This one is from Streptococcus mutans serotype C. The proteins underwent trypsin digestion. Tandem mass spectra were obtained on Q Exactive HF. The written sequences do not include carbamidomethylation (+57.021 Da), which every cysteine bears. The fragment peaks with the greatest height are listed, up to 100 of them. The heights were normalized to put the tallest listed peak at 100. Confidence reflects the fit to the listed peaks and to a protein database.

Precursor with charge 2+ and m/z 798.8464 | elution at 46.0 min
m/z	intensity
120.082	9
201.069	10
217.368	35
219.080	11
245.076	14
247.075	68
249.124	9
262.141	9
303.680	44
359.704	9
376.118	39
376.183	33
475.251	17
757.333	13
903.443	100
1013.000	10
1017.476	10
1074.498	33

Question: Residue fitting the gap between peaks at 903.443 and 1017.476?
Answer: A gap of 114.033 fits asparagine (N), residue mass 114.043.

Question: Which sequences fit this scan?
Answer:
1) MDEFGNPTTEVNDK (99%)

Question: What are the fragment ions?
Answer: 120.082: imm(F), 219.080: a2, 245.076: internal DE, 247.075: b2, 262.141: y2, 376.118: b3, 376.183: y3, 475.251: y4, 903.443: y8, 1017.476: y9, 1074.498: y10

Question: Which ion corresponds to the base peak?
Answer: You are looking at y8 at m/z 903.443, which corresponds to the last 8 residues (PTTEVNDK), charge 1+.

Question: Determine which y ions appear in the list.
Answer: y2, y3, y4, y8, y9 and y10.

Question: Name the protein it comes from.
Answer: Glutamine synthetase (glnA, A0AAX1K149), residues 141 to 154.

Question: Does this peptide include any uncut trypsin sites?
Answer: Zero.